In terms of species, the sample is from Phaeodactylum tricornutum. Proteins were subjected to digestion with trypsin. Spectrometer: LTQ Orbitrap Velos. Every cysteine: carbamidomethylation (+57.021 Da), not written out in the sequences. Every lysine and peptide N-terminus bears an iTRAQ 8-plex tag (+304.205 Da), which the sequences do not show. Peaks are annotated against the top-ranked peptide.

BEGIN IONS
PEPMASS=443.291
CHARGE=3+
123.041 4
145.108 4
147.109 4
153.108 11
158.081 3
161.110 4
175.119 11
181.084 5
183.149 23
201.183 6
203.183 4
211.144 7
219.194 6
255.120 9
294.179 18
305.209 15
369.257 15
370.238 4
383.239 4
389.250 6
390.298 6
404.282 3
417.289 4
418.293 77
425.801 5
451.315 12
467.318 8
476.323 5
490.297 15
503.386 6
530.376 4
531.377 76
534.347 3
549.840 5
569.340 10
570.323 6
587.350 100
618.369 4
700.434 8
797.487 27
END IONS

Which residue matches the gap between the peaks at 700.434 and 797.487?
The two peaks differ by 97.053; this matches proline (P), residue mass 97.053.

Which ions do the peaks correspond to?
| m/z | ion |
|---|---|
| 175.12 | y1 +R |
| 389.25 | y3 +TL |
| 490.30 | y4 +T |
| 587.35 | y5 +P |
| 294.18 | y5²⁺ |
| 700.43 | y6 +L |
| 797.49 | y7 +P |
| 418.29 | b1 +L |
| 531.38 | b2 +L |
| 569.34 | y5-H2O |
| 570.32 | y5-NH3 |
| 390.30 | a1 |
| 503.39 | a2 |
| 183.15 | LP-CO internal |
| 211.14 | LP internal |

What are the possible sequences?
- LLPLPTTLR	0.99

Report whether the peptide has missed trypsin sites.
Missed sites: 0.

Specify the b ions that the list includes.
b1 and b2.

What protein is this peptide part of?
Uncharacterized protein (PTTT1_LOCUS28009, A0A8J9TER2), residues 305 to 313.

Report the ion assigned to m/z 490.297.
For m/z 490.297, the assignment is y4: the last 4 residues (TTLR), charge 1+.